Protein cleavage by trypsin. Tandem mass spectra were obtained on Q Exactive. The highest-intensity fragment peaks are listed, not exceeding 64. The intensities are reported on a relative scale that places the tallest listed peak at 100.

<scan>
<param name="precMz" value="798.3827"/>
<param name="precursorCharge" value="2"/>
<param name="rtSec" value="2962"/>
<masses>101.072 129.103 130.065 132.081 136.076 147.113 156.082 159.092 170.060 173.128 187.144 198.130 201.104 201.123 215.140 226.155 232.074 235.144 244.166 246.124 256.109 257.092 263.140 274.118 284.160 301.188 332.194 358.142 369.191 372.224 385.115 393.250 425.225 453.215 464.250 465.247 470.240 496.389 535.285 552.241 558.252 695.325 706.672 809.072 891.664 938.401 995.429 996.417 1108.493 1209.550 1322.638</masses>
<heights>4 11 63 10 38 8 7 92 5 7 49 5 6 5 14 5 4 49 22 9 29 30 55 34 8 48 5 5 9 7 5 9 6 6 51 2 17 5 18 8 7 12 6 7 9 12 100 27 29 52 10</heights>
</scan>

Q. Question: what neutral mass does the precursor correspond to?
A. 1594.751 Da. Working: subtract the proton mass 1.00728 from the m/z, then multiply by 2.

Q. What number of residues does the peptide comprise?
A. Its length is 14 residues.

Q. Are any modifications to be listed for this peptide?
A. Yes, it has carbamidomethylation on C9.

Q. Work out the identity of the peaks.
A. y1-H2O = 129.10; imm(Y) = 136.08; y1 = 147.11; imm(W) = 159.09; int. SI-CO = 173.13; int. IT-CO = 187.14; int. SI = 201.12; int. IT = 215.14; y2-H2O = 226.16; int. C[Carbamidomethyl]A = 232.07; y2 = 244.17; a2 = 246.12; b2-H2O = 256.11; b2 = 274.12; y3-NH3 = 284.16; y3 = 301.19; b3-H2O = 369.19; y4 = 464.25; b4-H2O = 470.24; y5 = 535.29; y6 = 695.33; y8 = 938.40; y9 = 995.43; y10 = 1108.49; y11 = 1209.55; y12 = 1322.64

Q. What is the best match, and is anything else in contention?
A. WSITIGENC[Carbamidomethyl]AYGPK
Reliability: 99%